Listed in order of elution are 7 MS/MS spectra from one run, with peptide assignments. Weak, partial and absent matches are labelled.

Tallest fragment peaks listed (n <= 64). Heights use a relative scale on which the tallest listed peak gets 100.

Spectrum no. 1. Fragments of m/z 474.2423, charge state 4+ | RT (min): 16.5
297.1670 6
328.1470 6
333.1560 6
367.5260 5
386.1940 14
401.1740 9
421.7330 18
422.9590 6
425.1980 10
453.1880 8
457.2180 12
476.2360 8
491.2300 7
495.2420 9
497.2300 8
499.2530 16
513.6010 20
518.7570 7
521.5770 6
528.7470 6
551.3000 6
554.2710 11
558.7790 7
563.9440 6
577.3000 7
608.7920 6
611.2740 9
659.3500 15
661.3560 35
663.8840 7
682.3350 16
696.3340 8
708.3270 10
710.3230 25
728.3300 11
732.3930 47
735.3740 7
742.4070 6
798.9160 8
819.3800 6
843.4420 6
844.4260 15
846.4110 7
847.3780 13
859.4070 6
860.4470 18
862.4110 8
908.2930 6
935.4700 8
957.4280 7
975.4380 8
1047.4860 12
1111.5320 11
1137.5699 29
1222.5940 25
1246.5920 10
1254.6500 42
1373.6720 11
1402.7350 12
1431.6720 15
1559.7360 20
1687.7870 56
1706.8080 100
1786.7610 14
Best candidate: AVQGFHTGVHQAGKEAEK 0.90
Modified residues: none
Molecular formula: C82H128N26O26
Taxon: Homo sapiens
Precursor neutral mass: 1892.940 Da
Residues the ladder does not order: A1-G4, F5-H6, G8-V9, G13-K14, E15-K18
Peak annotations:
y4	476.2360
y6	661.3560
y7	732.3930
y8	860.4470
y9++	499.2530
y11++	577.3000
y12	1254.6500
y14+++	513.6010
y13-H2O	1373.6720
y16-NH3	1706.8080
b12-NH3++	608.7920
internal-QGF	333.1560

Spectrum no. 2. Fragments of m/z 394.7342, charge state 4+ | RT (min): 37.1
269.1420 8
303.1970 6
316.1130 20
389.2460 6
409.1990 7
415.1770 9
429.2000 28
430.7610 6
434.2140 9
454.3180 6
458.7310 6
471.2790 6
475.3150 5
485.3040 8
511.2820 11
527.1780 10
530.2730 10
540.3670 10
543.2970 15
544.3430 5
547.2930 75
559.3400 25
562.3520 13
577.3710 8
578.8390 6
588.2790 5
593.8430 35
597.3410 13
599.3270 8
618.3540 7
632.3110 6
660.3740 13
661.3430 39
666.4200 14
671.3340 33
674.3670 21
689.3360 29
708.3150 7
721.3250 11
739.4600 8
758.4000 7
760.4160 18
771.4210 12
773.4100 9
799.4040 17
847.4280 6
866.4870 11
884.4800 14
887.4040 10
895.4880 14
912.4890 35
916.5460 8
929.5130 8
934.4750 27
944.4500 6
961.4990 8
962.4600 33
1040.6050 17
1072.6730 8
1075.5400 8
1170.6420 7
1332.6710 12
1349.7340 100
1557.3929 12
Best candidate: LLYNRPGTVSSLKK 0.90
Modified residues: none
Molecular formula: C71H122N20O20
Taxon: Homo sapiens
Precursor neutral mass: 1574.908 Da
Residues the ladder does not order: N4-R5, P6-V9, S11-K14
Peak annotations:
y4	475.3150
y5	562.3520
y9	916.5460
y11++	593.8430
y12	1349.7340
b5	660.3740
y5-H2O	544.3430

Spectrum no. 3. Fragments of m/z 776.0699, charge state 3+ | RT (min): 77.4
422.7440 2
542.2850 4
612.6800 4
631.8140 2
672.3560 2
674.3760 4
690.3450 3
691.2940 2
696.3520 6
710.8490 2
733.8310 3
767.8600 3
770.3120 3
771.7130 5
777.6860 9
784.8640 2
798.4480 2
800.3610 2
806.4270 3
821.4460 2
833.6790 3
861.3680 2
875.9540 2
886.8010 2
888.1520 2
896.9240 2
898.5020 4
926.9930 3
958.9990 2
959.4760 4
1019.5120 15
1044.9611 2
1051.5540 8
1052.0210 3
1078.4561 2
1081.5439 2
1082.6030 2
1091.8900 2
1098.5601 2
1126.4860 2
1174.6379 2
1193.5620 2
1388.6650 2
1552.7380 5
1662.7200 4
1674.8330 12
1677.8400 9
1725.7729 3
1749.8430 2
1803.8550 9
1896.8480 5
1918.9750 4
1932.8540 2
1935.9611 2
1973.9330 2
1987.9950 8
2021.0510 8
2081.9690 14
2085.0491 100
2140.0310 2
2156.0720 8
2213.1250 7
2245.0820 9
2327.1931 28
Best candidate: LGAPALEGVQQM[+15.9949]PGFPEGSLRR 0.90
Modified residues: oxidation on M12
Molecular formula: C101H164N30O31S
Taxon: Homo sapiens
Precursor neutral mass: 2325.188 Da
Residues the ladder does not order: G8-Q11, M12-R22
Peak annotations:
y11++	631.8140
y15	1674.8330
y16	1803.8550
y17++	958.9990
y18	1987.9950
y19	2085.0491
y20	2156.0720
y21	2213.1250
y10-NH3	1098.5601
y19-CH4SO	2021.0510

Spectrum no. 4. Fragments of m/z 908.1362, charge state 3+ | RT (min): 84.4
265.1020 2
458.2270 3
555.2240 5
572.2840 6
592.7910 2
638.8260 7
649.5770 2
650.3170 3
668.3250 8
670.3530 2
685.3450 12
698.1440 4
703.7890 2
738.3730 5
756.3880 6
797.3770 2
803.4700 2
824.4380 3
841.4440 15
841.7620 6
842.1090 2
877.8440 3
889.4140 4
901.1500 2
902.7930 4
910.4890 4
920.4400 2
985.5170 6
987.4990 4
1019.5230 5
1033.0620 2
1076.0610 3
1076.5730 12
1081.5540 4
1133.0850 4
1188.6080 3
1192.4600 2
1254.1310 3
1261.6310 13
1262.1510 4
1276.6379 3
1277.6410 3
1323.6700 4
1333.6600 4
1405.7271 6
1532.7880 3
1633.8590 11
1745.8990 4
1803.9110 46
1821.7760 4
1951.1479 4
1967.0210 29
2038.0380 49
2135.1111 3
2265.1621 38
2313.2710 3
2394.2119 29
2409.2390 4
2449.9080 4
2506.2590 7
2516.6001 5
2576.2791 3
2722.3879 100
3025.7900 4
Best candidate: SLQENIAYGLTQKPTM[+15.9949]EEITAAAVK 0.90
Modified residues: oxidation on M16
Molecular formula: C118H196N30O41S
Taxon: Homo sapiens
Precursor neutral mass: 2721.387 Da
Residues the ladder does not order: S1-L2, G9-L10, Q12-K13, P14-V24
Peak annotations:
y12	1276.6379
y12++	638.8260
y14	1532.7880
y15	1633.8590
y17	1803.9110
y18	1967.0210
y19	2038.0380
y19++	1019.5230
y20++	1076.0610
y21	2265.1621
y21++	1133.0850
y22	2394.2119
y23++	1261.6310
b4	458.2270
b6	685.3450
b7	756.3880
b24	2576.2791
y22-H2O++	1188.6080
b6-NH3	668.3250
b7-H2O	738.3730
precursor	2722.3879
y12 iso1	1277.6410

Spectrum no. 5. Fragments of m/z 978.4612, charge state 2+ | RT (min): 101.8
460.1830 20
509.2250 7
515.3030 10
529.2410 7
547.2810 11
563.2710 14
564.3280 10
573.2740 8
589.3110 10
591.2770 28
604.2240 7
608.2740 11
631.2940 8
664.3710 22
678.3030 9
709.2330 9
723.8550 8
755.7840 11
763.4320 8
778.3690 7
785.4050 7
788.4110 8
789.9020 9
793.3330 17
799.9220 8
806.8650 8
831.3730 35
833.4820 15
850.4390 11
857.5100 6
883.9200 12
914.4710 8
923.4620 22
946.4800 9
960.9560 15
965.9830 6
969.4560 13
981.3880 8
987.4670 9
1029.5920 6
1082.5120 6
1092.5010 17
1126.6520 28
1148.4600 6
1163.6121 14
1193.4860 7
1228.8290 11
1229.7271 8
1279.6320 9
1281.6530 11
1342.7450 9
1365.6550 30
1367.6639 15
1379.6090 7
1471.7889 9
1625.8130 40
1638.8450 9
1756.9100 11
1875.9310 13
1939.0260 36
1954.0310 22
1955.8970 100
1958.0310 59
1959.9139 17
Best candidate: DGGTFISDADDVVSAM[+15.9949]IVK 0.90
Modified residues: oxidation on M16
Molecular formula: C83H134N20O32S
Taxon: Homo sapiens
Precursor neutral mass: 1954.908 Da
Residues the ladder does not order: D1-T4, F5-I6, A9-V12, A15-K19
Peak annotations:
y6	664.3710
y7	763.4320
y11	1163.6121
y13	1365.6550
y15	1625.8130
b6	591.2770
b7	678.3030
b8	793.3330
b12	1193.4860
b14	1379.6090
y12-NH3++	631.2940
y17-NH3++	883.9200
b5-H2O	460.1830
b6-H2O	573.2740
precursor-H2O++	969.4560

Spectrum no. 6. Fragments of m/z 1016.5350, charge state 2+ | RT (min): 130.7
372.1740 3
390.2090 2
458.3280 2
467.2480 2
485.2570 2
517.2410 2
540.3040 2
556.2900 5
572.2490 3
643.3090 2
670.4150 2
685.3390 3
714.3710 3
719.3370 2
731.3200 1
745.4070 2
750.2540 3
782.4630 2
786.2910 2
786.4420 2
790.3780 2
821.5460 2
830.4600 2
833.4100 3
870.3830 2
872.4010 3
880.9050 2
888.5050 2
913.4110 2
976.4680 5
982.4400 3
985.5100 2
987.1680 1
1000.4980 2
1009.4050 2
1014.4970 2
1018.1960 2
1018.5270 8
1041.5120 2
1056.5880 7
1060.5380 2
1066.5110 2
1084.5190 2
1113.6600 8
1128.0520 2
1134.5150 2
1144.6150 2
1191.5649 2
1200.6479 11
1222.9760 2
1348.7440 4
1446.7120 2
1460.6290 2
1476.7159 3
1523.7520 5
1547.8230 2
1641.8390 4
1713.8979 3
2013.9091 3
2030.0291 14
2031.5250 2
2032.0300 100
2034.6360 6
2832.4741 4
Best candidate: EELLAEFGSGTLDLPALTR 0.90
Modified residues: none
Molecular formula: C90H146N22O31
Taxon: Homo sapiens
Precursor neutral mass: 2031.055 Da
Residues the ladder does not order: E1-L3, G8-S9, G10-T11, L12-D13, L14-R19
Peak annotations:
y6	670.4150
y10	1056.5880
y12	1200.6479
y15	1547.8230
b3	372.1740
b4	485.2570
b5	556.2900
b6	685.3390
b9	976.4680
b11	1134.5150
y5-NH3	540.3040
b4-H2O	467.2480

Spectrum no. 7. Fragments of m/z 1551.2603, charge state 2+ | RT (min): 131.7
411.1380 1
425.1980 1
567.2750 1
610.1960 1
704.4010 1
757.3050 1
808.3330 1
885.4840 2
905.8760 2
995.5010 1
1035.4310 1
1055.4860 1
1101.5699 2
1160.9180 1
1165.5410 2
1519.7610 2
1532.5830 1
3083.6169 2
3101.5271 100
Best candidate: VM[+15.9949]SEM[+15.9949]LTELVPTQAEPADLELLQELNR 0.60
Precursor neutral mass: 3100.506 Da
Peak annotations:
b10	1165.5410
precursor	3101.5271

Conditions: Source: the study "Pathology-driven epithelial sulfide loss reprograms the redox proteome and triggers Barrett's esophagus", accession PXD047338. Sample: Homo sapiens. Recorded for this sample: material: esophageal biopsy. Proteolysis was carried out with trypsin. Which instrument? timsTOF Pro 2.